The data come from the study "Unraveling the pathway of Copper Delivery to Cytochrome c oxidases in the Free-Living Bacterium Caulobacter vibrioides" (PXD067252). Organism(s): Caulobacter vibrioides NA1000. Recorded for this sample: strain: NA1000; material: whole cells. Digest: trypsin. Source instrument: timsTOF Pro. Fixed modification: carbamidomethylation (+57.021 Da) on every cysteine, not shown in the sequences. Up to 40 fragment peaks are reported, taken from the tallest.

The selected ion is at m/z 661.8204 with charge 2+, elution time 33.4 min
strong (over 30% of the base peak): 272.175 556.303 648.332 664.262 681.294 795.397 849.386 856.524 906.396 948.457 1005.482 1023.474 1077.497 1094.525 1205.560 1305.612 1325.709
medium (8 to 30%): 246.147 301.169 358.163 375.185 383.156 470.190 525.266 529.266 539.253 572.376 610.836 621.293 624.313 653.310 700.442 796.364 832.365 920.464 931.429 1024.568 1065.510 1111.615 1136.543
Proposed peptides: {"WLEDHPAVEQV": 0.99}
Modifications: none | Precursor error: -3.0 ppm | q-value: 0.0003 | From protein: L-methionine gamma-lyase (CCNA_03271, A0A0H3CCV9) | Residues: 277-287 | Precursor neutral mass: 1321.626 Da | Order not fixed by the main ion series: E3-H5, P6-A7
Peaks accounted for: 246.147 is y2, 272.175 is a2, 358.163 is y3-NH3, 375.185 is y3, 525.266 is PAVEQ internal, 539.253 is b9^2, 653.310 is precursor-NH3^2, 681.294 is b5, 849.386 is b7, 920.464 is a8, 948.457 is b8, 1023.474 is y9, 1077.497 is b9, 1136.543 is y10, 1205.560 is b10